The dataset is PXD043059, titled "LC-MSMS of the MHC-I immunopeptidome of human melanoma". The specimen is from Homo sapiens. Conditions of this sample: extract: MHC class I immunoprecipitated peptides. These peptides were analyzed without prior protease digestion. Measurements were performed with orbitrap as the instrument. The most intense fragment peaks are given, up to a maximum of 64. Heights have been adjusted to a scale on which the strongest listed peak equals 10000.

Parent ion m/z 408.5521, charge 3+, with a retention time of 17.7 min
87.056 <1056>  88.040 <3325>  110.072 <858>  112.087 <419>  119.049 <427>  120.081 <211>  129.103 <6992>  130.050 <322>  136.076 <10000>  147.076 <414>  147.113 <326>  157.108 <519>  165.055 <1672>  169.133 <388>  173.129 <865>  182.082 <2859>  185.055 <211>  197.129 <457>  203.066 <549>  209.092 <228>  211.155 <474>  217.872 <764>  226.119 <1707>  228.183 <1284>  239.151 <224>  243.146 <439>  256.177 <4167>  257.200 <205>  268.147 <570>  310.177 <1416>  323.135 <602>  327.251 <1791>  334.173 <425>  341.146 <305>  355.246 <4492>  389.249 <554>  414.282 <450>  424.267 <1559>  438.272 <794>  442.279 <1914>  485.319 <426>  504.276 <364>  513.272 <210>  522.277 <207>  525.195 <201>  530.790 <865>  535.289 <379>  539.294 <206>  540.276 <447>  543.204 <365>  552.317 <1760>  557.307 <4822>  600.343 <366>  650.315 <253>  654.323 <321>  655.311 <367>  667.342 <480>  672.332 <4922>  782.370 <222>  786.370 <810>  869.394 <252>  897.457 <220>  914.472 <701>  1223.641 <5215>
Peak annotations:
mz,ion
182.082,y1
310.177,y2
438.272,y3
552.317,y4
667.342,y5
334.173,y5^2
782.370,y6
869.394,y7
256.177,b2
355.246,b3
442.279,b4
557.307,b5
672.332,b6
786.370,b7
914.472,b8
147.076,y2-17^2
535.289,y4-17
268.147,y4-17^2
650.315,y5-17
239.151,b2-17
120.081,b2-17^2
424.267,b4-18
539.294,b5-18
540.276,b5-17
654.323,b6-18
655.311,b6-17
513.272,b9-17^2
228.183,a2
327.251,a3
414.282,a4
1223.641,precursor
185.055,int SD-18
203.066,int SD
243.146,int NK
257.200,int KK
87.056,immonium N
88.040,immonium D
112.087,immonium R-17
136.076,immonium Y
Suggested sequence: RVVSDDNKKY [confident]
Formula: C52H86N16O18 | Monoisotopic mass: 1222.6306 Da | Matched intensity: 75% | Cleavages seen: 8 of 9 | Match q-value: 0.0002 | Protein match: Protocadherin beta-14 (PCDHB14, Q9Y5E9) | Protein positions: 65-74 | Organism: Homo sapiens | Measured neutral mass: 1222.634 Da | Stretches of unproven order: R1-V2